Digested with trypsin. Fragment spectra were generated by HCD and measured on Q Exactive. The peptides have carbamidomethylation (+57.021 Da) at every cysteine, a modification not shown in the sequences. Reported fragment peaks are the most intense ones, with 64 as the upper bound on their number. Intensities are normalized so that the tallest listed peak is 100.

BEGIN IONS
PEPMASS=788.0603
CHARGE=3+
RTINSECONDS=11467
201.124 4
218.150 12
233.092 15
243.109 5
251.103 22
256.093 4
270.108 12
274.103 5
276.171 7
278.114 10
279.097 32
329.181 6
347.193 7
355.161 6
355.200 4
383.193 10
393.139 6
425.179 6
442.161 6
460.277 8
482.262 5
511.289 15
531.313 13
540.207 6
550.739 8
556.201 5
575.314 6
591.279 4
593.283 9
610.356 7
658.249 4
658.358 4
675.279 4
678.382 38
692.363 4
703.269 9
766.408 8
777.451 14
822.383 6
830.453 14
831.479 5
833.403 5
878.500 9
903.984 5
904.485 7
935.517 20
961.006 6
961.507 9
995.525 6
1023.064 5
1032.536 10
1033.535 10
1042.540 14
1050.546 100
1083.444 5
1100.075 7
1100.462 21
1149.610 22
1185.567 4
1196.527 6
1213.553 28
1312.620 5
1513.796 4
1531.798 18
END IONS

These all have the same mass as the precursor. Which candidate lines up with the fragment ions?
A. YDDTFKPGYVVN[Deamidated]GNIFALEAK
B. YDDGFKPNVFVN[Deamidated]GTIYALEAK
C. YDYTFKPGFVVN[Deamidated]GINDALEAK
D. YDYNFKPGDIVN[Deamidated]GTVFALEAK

D, peptide YDYNFKPGDIVN[Deamidated]GTVFALEAK. Matched b and y ions per candidate: 7 for A, 6 for B, 8 for C and 25 for D.

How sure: 99%
Labelled peaks:
1050.546 y(10)
678.382 y(6)
279.097 b(2)
1213.553 b(10)
251.103 a(2)
1149.610 y(11)
1100.462 b(9)
935.517 y(9)
1531.798 y(15)
777.451 y(7)
1042.540 y(19)++
830.453 y(16)++
531.313 y(5)
270.108 internal-PGD
218.150 y(2)
278.114 internal-YN
383.193 internal-PGDI
1033.535 y(10)-H2O 13C
1032.536 y(10)-H2O
878.500 y(8)
961.507 y(18)++ 13C
703.269 b(5)
550.739 b(9)++
460.277 y(4)
766.408 y(15)++
904.485 y(17)++ 13C
276.171 internal-FK
347.193 y(3)
540.207 internal-DYNF
329.181 y(3)-H2O
393.139 internal-DYN
961.006 y(18)++
442.161 b(3)
575.314 y(11)++
425.179 internal-YNF
1196.527 b(10)-NH3
482.262 internal-PGDIV
274.103 internal-N[Deamidated]GT
1083.444 b(9)-NH3
556.201 b(4)
1312.620 b(11)
903.984 y(17)++
201.124 y(2)-NH3
1513.796 y(15)-H2O
675.279 a(5)
256.093 internal-N[Deamidated]GT-H2O